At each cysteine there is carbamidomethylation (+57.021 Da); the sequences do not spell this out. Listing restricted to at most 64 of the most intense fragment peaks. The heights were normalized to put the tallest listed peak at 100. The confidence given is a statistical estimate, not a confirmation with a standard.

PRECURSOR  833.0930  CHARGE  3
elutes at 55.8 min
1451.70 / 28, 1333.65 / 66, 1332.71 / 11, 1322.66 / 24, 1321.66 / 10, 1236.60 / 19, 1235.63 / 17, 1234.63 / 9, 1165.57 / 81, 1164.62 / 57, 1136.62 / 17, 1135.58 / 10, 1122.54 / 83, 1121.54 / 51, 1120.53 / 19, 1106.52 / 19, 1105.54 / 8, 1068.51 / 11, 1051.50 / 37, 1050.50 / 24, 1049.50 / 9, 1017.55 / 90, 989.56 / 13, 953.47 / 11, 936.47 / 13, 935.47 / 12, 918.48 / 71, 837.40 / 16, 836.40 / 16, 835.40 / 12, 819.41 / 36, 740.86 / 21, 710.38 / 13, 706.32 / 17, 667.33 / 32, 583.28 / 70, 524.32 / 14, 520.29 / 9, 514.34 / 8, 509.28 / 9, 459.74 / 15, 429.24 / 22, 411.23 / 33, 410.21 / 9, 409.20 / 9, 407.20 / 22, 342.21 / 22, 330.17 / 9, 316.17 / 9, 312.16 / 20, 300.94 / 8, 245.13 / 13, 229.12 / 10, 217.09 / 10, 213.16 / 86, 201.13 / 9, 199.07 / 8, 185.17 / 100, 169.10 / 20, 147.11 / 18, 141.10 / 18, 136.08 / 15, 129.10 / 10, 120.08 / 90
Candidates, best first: {"TADRFDIVVFPAPDNESAEYIK": 0.90}
Modified residues: none | Elemental formula: C113H169N27O37 | Theoretical neutral mass: 2496.2173 Da | Precursor error: +16.0 ppm | Matched intensity: 43% | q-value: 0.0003 | From protein: Signal peptidase I (lepB, A0A1D2KW30) | Protein positions: 57-78 | Taxon: Brochothrix thermosphacta | Order not fixed by the main ion series: T1-D6, N15-E16, S17-I21
Peak assignments:
1017.55 → b9
120.08 → immonium F
918.48 → b8
583.28 → y10 2+
1333.65 → y12
1164.62 → b10
819.41 → b7
667.33 → y12 2+
740.86 → y13 2+
1236.60 → y11
147.11 → y1
706.32 → b6
1136.62 → a10
136.08 → immonium Y
459.74 → b8 2+
989.56 → a9
710.38 → y6
953.47 → y8
1332.71 → b12
1068.51 → y9
129.10 → y1-H2O
410.21 → b7 2+
509.28 → b9 2+

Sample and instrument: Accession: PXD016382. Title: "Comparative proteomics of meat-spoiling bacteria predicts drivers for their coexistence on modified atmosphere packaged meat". Experimental condition: material: bacterial cells; medium: meat simulation medium; time: exponential growth phase. The proteins were cleaved with trypsin. Acquired on Q Exactive HF-X with HCD.